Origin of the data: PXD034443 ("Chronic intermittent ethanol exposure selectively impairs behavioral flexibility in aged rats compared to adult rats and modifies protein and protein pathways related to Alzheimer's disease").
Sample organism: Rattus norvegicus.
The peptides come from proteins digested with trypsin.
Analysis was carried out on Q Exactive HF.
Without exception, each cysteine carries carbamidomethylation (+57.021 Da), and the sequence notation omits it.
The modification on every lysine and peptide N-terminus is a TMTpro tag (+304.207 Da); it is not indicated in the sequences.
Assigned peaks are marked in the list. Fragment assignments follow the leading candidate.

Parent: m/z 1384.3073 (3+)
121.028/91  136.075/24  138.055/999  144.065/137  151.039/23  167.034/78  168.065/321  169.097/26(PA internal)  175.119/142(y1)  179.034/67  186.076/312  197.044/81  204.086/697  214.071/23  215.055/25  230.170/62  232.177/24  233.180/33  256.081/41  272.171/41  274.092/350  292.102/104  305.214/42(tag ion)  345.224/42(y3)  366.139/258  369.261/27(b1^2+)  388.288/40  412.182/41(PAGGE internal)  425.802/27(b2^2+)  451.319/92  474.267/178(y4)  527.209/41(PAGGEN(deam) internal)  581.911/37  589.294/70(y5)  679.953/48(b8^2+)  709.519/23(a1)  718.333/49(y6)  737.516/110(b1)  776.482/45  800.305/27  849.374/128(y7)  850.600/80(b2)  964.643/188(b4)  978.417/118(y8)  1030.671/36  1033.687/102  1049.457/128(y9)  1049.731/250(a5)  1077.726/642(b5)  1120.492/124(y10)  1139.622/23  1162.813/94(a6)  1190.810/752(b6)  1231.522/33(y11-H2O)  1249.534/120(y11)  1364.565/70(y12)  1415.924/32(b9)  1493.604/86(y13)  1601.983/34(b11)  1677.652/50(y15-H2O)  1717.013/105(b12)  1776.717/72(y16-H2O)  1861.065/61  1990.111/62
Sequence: KLGGLLPAGGEN(deam)GS(ph)EATDVSDEDEAAEMEDEAVR
Confidence in the match: favoured, 75%
Other contenders: KLGGLLPAGGENGSEATDVS(ph)DEDEAAEMEDEAVR via the M+1 peak - outside chance, 15%
Protein match: Phosphoinositide phospholipase C (Plcd1, A0A8I5Y0I7)